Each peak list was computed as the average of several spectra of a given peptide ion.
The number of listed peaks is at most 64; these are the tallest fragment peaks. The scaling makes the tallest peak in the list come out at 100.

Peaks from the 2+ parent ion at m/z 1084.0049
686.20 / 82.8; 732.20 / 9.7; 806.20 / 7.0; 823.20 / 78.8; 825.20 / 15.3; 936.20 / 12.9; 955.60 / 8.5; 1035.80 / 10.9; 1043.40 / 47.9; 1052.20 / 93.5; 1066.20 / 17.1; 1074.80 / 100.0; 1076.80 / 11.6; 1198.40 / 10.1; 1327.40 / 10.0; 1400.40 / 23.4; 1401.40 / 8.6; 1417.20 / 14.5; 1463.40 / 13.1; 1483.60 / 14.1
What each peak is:
- 1074.80: parent-H2O++
- 686.20: y5
- 823.20: y6
- 1463.40: b12-H2O
- 936.20: y7
- 1198.40: y9
- 1327.40: b11-NH3
- 955.60: y15++
- 806.20: y6-NH3
Rank 1: EQYM[Oxidation]TVSNVYIHPNWNR, 0.90
Modifications: oxidation on M4 | Chemical formula: C96H139N27O29S | Monoisotopic mass: 2165.9953 Da | Matched intensity: 55% | Bond coverage: 5 of 16 | Stretches of unproven order: E1-Q2, Y3-N8, V9-Y10, P13-R17

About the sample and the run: Sampled organism(s): Danio rerio. MS/MS fragmentation: CID. Expect fragment mass errors of up to 0.5 m/z.